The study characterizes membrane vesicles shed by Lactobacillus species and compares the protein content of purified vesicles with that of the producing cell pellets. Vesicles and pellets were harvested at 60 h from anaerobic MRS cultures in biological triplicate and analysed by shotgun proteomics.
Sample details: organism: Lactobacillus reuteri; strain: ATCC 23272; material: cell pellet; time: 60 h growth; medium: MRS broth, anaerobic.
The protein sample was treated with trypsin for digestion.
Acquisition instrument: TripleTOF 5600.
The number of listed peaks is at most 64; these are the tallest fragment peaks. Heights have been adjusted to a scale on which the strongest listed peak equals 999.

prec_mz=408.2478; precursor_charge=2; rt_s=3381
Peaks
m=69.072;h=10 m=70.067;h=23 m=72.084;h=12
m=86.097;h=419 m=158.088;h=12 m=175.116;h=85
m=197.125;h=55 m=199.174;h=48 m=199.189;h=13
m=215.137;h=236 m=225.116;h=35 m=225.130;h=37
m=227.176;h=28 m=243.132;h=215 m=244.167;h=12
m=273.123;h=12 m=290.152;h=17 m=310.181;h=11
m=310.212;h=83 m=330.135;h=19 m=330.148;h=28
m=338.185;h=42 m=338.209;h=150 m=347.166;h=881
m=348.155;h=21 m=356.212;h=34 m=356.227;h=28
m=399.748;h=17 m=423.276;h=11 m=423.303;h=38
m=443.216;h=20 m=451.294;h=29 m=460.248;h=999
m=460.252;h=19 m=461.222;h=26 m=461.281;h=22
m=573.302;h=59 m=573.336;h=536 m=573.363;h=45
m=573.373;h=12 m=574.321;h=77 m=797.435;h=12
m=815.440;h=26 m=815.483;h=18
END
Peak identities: none
Best candidate: no reliable match
Measured neutral mass: 814.481 Da